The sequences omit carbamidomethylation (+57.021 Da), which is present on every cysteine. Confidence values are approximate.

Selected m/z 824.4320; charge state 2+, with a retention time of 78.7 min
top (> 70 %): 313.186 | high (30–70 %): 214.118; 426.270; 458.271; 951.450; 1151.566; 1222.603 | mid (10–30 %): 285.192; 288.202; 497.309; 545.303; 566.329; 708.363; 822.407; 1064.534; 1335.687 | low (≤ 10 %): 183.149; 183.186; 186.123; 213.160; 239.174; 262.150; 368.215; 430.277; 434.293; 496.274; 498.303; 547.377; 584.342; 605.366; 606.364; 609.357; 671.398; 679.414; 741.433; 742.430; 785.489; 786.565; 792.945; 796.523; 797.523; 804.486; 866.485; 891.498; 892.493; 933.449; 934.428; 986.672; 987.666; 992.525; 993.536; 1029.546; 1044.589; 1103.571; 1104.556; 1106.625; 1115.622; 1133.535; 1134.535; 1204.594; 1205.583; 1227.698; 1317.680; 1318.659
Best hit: (carb)-GLVIASLENYSPVSR (prob. 0.90)
Elemental formula: C72H118N20O24
Calculated mass: 1646.8628 Da
Precursor error: -8.1 ppm
Intensity explained: 83%
Bond coverage: 11 of 14
Taxon: Homo sapiens
Annotation:
186.123 → a_2
213.160 → int. LV
214.118 → b_2
262.150 → y_2
285.192 → a_3
313.186 → b_3
426.270 → b_4
458.271 → y_4
497.309 → b_5
545.303 → y_5
566.329 → b_6-H2O
584.342 → b_6
679.414 → b_7-H2O
708.363 → y_6
822.407 → y_7
933.449 → y_8-H2O
934.428 → y_8-NH3
951.450 → y_8
1064.534 → y_9
1103.571 → b_10
1134.535 → y_10-NH3
1151.566 → y_10
1204.594 → y_11-H2O
1205.583 → y_11-NH3
1222.603 → y_11
1317.680 → y_12-H2O
1318.659 → y_12-NH3
1335.687 → y_12

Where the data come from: The sample originates from Homo sapiens. The fragmentation method was HCD.